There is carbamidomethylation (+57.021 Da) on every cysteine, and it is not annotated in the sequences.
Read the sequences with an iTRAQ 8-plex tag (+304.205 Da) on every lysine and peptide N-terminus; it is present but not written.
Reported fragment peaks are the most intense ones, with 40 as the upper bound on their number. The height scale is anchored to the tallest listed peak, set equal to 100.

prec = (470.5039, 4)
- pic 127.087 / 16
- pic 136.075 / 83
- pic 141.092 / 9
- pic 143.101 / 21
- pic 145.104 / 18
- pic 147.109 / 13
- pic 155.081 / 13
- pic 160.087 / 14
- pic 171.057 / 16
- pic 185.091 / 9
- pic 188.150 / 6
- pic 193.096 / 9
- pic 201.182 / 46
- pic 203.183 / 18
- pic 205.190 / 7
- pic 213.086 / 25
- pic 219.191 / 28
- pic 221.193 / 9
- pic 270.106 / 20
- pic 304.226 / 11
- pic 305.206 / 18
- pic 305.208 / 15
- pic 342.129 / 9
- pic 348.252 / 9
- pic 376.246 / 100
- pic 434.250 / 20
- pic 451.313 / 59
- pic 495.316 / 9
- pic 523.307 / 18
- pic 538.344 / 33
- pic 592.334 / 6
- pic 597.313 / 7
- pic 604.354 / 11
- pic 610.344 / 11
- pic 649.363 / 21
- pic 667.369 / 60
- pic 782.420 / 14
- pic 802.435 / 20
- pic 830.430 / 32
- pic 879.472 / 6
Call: AFSGYLGPDESK
Probability correct: 0.99
Modified residues: only the fixed ones | Molecular formula: C71[13C]14H131N19[15N]2O26 | Calculated monoisotopic mass: 1877.9985 Da | Error: -6.4 ppm | Cleavages seen: 9 of 11 | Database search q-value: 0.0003 | Protein: S-formylglutathione hydrolase (Esd, Q9R0P3) | Protein positions: 187-198 | Neutral mass: 1877.986 Da
Annotation:
ion	m/z
internal-GP-CO	127.09
imm Y	136.08
internal-GP	155.08
internal-PD-CO	185.09
internal-PD	213.09
internal-GPD	270.11
whole tag	305.21
internal-PDE	342.13
a1	348.25
b1	376.25
y1	451.31
a2	495.32
b2	523.31
y2	538.34
b3-H2O	592.33
b3	610.34
b4-H2O	649.36
b4	667.37
y4	782.42
a5	802.44
b5	830.43
y5	879.47

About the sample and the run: Organism: Mus musculus. Sample conditions: material: cultured fibroblast cells; time: 24 h treatment; medium: DMEM with 10% fetal bovine serum; mixed in run: normal NIH-3T3 and Ras-transformed NIH-3T3 cells treated with vehicle (DMSO), geldanamycin, PU-H71 or pochoxime A. Enzyme: trypsin. Data acquired on TripleTOF 5600.